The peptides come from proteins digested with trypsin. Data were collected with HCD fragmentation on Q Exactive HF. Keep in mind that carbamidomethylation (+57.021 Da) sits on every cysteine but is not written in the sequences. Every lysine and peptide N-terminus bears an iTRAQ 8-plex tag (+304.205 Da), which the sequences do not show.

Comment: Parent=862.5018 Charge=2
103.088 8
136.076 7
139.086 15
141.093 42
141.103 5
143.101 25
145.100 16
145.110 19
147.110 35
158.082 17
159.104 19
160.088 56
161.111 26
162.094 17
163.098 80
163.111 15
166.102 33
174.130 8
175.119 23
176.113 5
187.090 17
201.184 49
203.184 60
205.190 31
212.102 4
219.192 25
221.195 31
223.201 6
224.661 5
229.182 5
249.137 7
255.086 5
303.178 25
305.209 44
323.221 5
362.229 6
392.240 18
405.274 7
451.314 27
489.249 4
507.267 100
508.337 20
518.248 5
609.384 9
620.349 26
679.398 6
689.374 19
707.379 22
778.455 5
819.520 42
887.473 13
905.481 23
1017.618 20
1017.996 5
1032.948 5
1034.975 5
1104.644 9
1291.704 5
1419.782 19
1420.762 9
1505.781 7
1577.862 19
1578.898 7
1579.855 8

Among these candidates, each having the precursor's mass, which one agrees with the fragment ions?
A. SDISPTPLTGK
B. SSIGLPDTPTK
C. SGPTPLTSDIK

A (SDISPTPLTGK). Tally of matched b and y ions: 11 for A, 2 for B and 2 for C.

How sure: almost certain
Assignments: 451.314 is y(1)+, 508.337 is y(2)+, 609.384 is y(3)+, 819.520 is y(5)+, 1017.618 is y(7)+, 1104.644 is y(8)+, 392.240 is b(1)+, 507.267 is b(2)+, 620.349 is b(3)+, 707.379 is b(4)+, 905.481 is b(6)+, 489.249 is b(2)-H2O+, 689.374 is b(4)-H2O+, 887.473 is b(6)-H2O+, 305.209 is tag ion